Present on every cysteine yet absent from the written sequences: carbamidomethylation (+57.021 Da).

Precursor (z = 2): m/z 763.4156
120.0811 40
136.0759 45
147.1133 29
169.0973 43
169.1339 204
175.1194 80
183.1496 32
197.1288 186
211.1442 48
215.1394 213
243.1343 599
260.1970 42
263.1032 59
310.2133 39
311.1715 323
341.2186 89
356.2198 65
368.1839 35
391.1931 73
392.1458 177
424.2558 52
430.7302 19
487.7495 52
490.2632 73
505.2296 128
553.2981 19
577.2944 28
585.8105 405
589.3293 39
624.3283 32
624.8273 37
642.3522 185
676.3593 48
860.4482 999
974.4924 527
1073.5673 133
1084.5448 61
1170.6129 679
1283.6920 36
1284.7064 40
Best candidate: LELPVNPSSVVSER
Confidence: 0.99
Chemical formula: C66H112N18O23; Theoretical neutral mass: 1524.8148 Da; Precursor mass error: +1.2 ppm; Explained intensity: 86%; Cleavages seen: 10 of 13; Source protein: 5-hydroxytryptamine receptor 2C (HTR2C, P28335); Position in protein: 441-454; Taxon: Homo sapiens; Residues whose order the peaks leave open: L1-E2, P7-S8, S12-E13
Assigned peaks:
120.0811 40 unassigned
136.0759 45 unassigned
147.1133 29 unassigned
169.0973 43 unassigned
169.1339 204 int. PV-CO
175.1194 80 y1
183.1496 32 int. LP-CO
197.1288 186 int. PV
211.1442 48 int. LP
215.1394 213 a2
243.1343 599 b2
260.1970 42 unassigned
263.1032 59 unassigned
310.2133 39 int. LPV
311.1715 323 int. PVN
341.2186 89 unassigned
356.2198 65 b3
368.1839 35 unassigned
391.1931 73 y3
392.1458 177 unassigned
424.2558 52 int. LPVN
430.7302 19 y8++
487.7495 52 y9++
490.2632 73 y4
505.2296 128 unassigned
553.2981 19 unassigned
577.2944 28 y11-NH3++
585.8105 405 y11++
589.3293 39 y5
624.3283 32 unassigned
624.8273 37 unassigned
642.3522 185 y12++
676.3593 48 y6
860.4482 999 y8
974.4924 527 y9
1073.5673 133 y10
1084.5448 61 unassigned
1170.6129 679 y11
1283.6920 36 y12
1284.7064 40 y12 isotope

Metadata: The sample was taken from Homo sapiens. The method of fragmentation was HCD.